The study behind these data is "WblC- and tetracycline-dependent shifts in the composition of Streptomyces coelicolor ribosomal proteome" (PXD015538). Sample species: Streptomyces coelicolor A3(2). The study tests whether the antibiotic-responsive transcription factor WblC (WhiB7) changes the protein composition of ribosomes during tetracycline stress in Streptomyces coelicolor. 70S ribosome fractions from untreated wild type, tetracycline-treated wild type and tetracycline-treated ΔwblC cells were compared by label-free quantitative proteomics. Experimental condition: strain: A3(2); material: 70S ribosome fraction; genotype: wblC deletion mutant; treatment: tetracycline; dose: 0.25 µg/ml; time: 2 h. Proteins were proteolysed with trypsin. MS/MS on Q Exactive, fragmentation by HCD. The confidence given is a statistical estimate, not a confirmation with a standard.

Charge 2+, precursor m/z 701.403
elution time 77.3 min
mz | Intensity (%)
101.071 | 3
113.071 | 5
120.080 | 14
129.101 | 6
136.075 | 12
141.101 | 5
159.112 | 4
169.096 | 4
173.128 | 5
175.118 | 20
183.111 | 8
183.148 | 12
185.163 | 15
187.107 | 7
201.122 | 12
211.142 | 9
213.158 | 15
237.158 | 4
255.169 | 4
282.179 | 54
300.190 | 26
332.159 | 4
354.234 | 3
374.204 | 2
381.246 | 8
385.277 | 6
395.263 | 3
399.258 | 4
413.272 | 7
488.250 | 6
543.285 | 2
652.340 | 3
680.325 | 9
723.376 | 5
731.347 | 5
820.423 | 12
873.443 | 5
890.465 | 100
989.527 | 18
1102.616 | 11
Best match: LSVIVPIYNVER 99%
Modifications: none
Chemical formula: C65H108N16O18
Calculated monoisotopic mass: 1400.8028 Da
Explained intensity: 82%
Bonds covered: 6 of 11
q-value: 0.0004
Measured neutral mass: 1400.791 Da
Order not shown by the fragments: L1-S2, P6-I7, Y8-E11
Annotation:
175.12	y(1)
680.33	y(5)
890.47	y(7)
989.53	y(8)
1102.62	y(9)
201.12	b(2)
300.19	b(3)
413.27	b(4)
873.44	y(7)-NH3
183.11	b(2)-H2O
282.18	b(3)-H2O
395.26	b(4)-H2O
173.13	a(2)
385.28	a(4)
159.11	int. SV-CO
169.10	int. SV-H2O
183.15	int. PI-CO
185.16	int. VI-CO
187.11	int. SV
211.14	int. PI
213.16	int. VI
374.20	int. PIY
399.26	int. SVIV
488.25	int. PIYN
136.08	immonium Y